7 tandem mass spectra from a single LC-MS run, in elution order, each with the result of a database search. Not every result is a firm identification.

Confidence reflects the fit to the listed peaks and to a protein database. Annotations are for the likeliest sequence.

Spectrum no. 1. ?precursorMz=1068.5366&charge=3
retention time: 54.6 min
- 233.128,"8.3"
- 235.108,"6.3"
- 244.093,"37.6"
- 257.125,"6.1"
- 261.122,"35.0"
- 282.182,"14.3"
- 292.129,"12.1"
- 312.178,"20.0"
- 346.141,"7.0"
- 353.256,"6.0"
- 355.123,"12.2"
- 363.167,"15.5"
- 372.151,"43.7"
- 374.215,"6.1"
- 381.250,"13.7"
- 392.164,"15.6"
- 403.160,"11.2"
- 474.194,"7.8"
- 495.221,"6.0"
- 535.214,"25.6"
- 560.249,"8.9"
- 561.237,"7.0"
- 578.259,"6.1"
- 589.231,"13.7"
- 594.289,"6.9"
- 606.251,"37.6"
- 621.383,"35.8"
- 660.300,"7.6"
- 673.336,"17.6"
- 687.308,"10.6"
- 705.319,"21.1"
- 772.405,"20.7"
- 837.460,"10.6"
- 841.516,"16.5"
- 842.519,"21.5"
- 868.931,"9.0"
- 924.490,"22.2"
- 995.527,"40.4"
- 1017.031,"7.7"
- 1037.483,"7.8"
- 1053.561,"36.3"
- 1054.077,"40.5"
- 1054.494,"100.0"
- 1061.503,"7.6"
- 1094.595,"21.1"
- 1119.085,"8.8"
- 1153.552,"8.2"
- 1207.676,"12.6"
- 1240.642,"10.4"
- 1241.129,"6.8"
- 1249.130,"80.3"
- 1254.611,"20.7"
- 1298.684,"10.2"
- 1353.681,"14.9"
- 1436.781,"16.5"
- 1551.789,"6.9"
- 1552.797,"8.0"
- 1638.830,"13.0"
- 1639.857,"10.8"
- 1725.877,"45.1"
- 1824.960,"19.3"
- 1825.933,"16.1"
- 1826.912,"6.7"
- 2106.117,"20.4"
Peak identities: 312.178 is y2 +HR, 621.383 is y5 +PLV, 837.460 is y7 +SE, 924.490 is y8 +S, 995.527 is y9 +A, 1094.595 is y10 +V, 1207.676 is y11 +L, 1436.781 is y13 +TQ, 1638.830 is y15 +SD, 1725.877 is y16 +S, 2106.117 is y20, 1053.561 is y20++, 1119.085 is y21++ +M, 1249.130 is y23++ +PY, 1298.684 is y24++ +V, 244.093 is b2 +DQ, 372.151 is b3 +Q, 535.214 is b4 +Y, 606.251 is b5 +A, 705.319 is b6 +V, 355.123 is b3-NH3, 687.308 is b6-H2O, 578.259 is a5, 233.128 is int PY-CO, 235.108 is int YA, 257.125 is int QQ, 261.122 is int PY, 282.182 is int PAL, 292.129 is int QY, 363.167 is int QYA, 381.250 is int PALV, 392.164 is int PYM, 673.336 is int PYMPAL
Peptide matches:
* DQQYAVPYMPALVSSDTQLVASSEPLVHR isolated at M+2 | very strong, 99%
Matched intensity: 62%

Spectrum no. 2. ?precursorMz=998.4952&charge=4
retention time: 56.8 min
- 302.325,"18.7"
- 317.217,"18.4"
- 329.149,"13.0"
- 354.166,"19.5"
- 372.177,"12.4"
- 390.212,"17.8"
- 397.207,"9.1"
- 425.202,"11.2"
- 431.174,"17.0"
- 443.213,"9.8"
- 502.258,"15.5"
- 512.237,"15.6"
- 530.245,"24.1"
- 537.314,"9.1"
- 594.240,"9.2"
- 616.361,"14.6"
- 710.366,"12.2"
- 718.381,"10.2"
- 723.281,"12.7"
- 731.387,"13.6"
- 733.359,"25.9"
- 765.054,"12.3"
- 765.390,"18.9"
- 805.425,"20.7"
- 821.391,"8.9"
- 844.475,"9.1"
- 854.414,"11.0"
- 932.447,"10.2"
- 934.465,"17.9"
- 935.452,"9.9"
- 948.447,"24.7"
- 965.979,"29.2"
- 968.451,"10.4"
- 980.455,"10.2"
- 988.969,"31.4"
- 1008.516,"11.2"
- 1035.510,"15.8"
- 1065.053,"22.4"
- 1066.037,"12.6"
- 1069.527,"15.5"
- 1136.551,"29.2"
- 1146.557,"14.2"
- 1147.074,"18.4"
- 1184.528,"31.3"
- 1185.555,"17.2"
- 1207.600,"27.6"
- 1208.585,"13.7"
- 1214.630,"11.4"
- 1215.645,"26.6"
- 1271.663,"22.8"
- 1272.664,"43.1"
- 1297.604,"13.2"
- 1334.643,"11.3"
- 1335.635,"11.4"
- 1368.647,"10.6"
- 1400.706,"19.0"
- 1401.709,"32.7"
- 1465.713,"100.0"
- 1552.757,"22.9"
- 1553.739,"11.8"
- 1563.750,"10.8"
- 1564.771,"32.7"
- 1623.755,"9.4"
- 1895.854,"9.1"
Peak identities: 718.381 is y7, 805.425 is y8 +S, 934.465 is y9 +E, 1035.510 is y10 +T, 1136.551 is y11 +T, 1207.600 is y12 +A, 1215.645 is b12, 1008.516 is b20++, 1147.074 is b22++ +NY, 765.054 is b22+++, 765.390 is b22+++ iso1
Peptide matches:
* LIGPPSLHN(deam)DVAHHAAAEIANYMSSAIATTESANASISR isolated at M+2 | very weak, 35%
* LIGPPSLHNDVAHHAAAEIANYMSSAIATTESANASISR isolated at M+3 | very weak, 20%
* anything else | weak, 45%

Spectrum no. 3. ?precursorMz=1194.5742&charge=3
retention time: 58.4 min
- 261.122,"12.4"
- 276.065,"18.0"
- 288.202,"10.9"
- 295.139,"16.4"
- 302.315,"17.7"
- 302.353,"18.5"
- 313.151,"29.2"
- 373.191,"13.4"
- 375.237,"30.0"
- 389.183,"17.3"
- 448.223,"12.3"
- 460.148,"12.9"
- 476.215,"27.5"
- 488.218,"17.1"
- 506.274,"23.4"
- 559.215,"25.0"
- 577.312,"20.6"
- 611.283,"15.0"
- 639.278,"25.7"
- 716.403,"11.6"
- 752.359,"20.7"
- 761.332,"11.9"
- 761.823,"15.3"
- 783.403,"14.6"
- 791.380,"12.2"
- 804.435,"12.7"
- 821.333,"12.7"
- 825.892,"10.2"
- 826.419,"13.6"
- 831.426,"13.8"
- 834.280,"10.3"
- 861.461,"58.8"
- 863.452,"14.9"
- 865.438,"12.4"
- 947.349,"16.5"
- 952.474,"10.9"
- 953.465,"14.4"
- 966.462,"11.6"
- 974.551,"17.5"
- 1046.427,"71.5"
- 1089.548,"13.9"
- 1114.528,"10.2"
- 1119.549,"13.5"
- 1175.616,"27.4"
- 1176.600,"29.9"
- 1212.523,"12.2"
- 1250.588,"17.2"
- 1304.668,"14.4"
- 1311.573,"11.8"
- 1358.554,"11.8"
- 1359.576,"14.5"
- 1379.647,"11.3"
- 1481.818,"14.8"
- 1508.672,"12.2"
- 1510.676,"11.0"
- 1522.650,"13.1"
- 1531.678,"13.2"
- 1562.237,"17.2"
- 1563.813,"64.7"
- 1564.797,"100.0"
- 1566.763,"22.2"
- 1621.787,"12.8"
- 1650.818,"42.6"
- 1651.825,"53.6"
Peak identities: 288.202 is y2 +IR, 716.403 is y6, 831.426 is y7 +D, 1119.549 is y9 +C(cam)K, 1250.588 is y10 +M, 1379.647 is y11 +E, 1508.672 is y12 +E, 1621.787 is y13 +L, 966.462 is y15++ +YF, 1311.573 is b23++
Peptide matches:
* WGGSFIRPEATGYGAVYFLEEMC(cam)KDNNTVIR isolated at M+1 | strong, 90%
Matched intensity: 10%

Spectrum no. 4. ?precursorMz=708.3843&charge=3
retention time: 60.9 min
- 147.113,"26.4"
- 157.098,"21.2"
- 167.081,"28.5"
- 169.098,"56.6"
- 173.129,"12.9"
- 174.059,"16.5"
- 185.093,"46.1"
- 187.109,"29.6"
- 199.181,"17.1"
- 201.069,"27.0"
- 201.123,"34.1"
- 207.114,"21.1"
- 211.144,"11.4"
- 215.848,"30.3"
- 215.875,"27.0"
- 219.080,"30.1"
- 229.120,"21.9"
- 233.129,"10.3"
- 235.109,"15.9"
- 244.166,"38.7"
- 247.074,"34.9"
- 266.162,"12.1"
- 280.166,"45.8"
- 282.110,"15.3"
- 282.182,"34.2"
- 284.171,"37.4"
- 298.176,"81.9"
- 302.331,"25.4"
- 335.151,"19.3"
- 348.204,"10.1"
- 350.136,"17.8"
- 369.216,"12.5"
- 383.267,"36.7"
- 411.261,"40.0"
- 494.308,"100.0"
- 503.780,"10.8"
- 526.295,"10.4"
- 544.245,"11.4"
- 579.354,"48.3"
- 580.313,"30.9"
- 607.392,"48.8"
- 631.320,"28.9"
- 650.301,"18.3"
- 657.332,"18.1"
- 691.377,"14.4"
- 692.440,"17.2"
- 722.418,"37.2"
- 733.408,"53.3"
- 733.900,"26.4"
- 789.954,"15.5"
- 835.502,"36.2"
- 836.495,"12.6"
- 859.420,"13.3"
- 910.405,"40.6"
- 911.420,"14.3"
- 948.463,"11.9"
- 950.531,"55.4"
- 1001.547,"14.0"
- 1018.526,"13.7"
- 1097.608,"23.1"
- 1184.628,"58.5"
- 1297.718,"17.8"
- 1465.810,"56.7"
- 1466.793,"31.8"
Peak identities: 147.113 is y1 +K, 284.171 is y2 +H, 494.308 is y4 +PL, 607.392 is y5 +L, 722.418 is y6 +D, 835.502 is y7 +L, 950.531 is y8 +D, 1097.608 is y9 +F, 1184.628 is y10 +S, 1297.718 is y11 +I, 1465.810 is y13 +PA, 733.408 is y13++, 789.954 is y14++ +L, 247.074 is b2 +MD, 544.245 is b5 +PSL, 657.332 is b6 +L, 266.162 is y2-H2O, 219.080 is a2, 280.166 is int PSL-H2O, 282.182 is int LPA, 298.176 is int PSL, 348.204 is int PLH, 350.136 is int SFD, 369.216 is int PAIS, 411.261 is int PSLL, 579.354 is int PSLLPA
Peptide matches:
* MDPSLLPAISFDLDLPLHK isolated at M+1 | very strong, 99%
Matched intensity: 52%
Protein's organism: Giardia duodenalis

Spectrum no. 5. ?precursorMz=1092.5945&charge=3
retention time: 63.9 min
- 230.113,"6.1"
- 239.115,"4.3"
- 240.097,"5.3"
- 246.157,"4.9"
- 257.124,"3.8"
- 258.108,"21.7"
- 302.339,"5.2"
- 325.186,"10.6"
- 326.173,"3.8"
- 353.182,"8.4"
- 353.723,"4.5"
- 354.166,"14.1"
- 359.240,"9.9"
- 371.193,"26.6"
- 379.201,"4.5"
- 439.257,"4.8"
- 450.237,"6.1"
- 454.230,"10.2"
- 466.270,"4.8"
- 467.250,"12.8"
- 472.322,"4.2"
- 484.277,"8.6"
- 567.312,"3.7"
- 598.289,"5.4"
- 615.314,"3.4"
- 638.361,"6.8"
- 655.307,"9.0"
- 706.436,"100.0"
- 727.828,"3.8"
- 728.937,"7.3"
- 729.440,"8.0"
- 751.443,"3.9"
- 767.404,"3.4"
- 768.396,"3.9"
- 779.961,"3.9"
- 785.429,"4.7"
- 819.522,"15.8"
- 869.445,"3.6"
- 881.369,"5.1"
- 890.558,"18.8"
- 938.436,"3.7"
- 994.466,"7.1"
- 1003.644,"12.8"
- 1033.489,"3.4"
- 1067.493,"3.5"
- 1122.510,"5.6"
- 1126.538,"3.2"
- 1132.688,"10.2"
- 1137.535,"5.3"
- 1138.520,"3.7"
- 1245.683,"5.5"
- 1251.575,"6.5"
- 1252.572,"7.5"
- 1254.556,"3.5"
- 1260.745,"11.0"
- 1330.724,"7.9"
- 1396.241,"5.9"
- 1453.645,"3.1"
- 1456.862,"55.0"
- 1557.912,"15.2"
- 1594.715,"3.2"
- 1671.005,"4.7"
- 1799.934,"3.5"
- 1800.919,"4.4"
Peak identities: 246.157 is y2 +AR, 359.240 is y3 +L, 472.322 is y4 +I, 706.436 is y6 +PH, 353.723 is y6++, 819.522 is y7 +I, 890.558 is y8 +A, 1003.644 is y9 +L, 1132.688 is y10 +E, 1260.745 is y11 +Q, 1456.862 is y13 +PV, 728.937 is y13++, 1557.912 is y14 +T, 1671.005 is y15 +L, 1245.683 is y22++, 1330.724 is y24++ +GL, 1396.241 is y25++ +M, 258.108 is b2 +QE, 371.193 is b3 +L, 484.277 is b4 +L, 615.314 is b5 +M, 785.429 is b7 +GL, 240.097 is b2-H2O, 353.182 is b3-H2O, 354.166 is b3-NH3, 466.270 is b4-H2O, 467.250 is b4-NH3, 598.289 is b5-NH3, 655.307 is b6-NH3, 768.396 is b7-NH3, 869.445 is b8-NH3, 1126.538 is b10-NH3, 230.113 is a2, 325.186 is int PVQ, 454.230 is int PVQE, 567.312 is int PVQEL, 729.440 is y13++ iso1
Peptide matches:
* QELLMGLTQEGFQ(deam)QLTPVQELAIPHILAR isolated at M+1 | very weak, 35%
* QELLMGLTQEGFQQ(deam)LTPVQELAIPHILAR isolated at M+1 | very weak, 30%
* QELLMGLTQ(deam)EGFQQLTPVQELAIPHILAR isolated at M+1 | very weak, 20%
* anything else | very weak, 15%

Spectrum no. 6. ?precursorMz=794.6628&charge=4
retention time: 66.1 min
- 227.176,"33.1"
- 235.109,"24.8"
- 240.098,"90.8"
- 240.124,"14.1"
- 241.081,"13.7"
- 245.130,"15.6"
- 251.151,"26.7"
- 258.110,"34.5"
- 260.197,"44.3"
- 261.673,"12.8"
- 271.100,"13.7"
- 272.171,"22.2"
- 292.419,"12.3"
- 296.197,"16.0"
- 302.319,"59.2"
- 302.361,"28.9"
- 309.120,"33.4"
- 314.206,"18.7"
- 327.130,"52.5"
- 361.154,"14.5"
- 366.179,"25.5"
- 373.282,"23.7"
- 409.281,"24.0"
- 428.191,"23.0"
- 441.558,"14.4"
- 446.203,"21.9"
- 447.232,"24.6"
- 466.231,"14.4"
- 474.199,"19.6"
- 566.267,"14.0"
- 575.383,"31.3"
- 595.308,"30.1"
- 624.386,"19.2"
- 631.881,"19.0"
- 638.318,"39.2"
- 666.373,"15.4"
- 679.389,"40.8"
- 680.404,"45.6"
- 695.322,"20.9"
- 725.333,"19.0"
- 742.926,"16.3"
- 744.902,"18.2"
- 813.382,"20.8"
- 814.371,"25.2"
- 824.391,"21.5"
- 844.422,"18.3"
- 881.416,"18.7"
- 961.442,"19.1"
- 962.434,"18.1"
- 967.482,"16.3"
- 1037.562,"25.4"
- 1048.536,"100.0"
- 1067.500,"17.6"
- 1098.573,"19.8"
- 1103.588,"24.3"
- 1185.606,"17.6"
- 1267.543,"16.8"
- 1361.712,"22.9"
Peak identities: 260.197 is y2 +IK, 373.282 is y3 +L, 575.383 is y5 +TT, 679.389 is y12++, 744.902 is y13++ +M, 1037.562 is y18++, 258.110 is b2 +EQ, 240.098 is b2-H2O, 241.081 is b2-NH3, 327.130 is b3-H2O, 474.199 is b4-H2O, 366.179 is int DLH
Peptide matches:
* EQSFIDLHMVELMLMPSRLDVDTTLIK isolated at M+1 | strong, 90%
Matched intensity: 28%

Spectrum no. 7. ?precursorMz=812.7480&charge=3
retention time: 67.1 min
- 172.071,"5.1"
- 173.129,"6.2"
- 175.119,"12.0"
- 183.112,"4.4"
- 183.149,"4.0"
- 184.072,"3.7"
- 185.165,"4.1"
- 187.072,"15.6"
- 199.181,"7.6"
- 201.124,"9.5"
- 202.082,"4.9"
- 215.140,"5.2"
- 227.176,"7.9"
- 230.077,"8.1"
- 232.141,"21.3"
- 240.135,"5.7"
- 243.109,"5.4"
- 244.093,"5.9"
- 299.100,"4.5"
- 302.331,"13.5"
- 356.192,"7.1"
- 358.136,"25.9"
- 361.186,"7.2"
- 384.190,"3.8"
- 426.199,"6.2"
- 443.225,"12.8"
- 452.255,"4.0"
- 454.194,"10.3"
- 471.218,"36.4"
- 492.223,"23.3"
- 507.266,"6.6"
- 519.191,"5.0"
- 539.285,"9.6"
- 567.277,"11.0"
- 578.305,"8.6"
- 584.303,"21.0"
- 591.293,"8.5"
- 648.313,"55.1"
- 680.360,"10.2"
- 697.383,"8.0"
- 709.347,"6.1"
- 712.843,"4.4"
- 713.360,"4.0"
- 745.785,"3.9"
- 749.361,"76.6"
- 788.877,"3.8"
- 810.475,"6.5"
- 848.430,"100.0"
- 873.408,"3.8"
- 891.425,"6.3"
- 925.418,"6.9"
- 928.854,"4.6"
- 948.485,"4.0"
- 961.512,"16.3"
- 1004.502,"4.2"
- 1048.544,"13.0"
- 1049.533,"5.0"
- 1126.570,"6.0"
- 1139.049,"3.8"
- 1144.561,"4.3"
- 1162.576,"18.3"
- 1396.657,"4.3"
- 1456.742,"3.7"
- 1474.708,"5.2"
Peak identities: 175.119 is y1 +R, 232.141 is y2 +G, 361.186 is y3 +E, 492.223 is y4 +M, 591.293 is y5 +V, 648.313 is y6 +G, 749.361 is y7 +T, 848.430 is y8 +V, 961.512 is y9 +I, 1048.544 is y10 +S, 187.072 is b2 +DA, 244.093 is b3 +G, 358.136 is b4 +N, 471.218 is b5 +I, 584.303 is b6 +I, 697.383 is b7 +L, 810.475 is b8 +L, 1126.570 is b11 +DNS, 1474.708 is b14 +FNS, 454.194 is b5-NH3, 567.277 is b6-NH3, 680.360 is b7-NH3, 443.225 is a5, 172.071 is int GN, 173.129 is int SI-CO, 183.112 is int SI-H2O, 184.072 is int NS-H2O, 199.181 is int II-CO, 201.124 is int SI, 202.082 is int NS, 227.176 is int II, 230.077 is int DN, 243.109 is int AGN, 356.192 is int AGNI
Peptide matches:
* DAGNIILLDNSFNSIVTGVMEGR isolated at M+1 | very strong, 99%
Matched intensity: 77%

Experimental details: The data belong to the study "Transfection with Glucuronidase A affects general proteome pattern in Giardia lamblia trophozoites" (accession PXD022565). The origin of the sample is Giardia duodenalis assemblage B. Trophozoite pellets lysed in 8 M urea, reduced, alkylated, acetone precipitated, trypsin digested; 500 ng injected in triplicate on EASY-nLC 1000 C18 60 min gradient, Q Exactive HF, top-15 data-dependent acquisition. Recorded for this sample: strain: WBC6; material: trophozoites; genotype: wild type (untransfected); medium: modified TYI-S-33. Cleavage enzyme: trypsin. The fragmentation method was HCD, and the measurements were made on Q Exactive HF.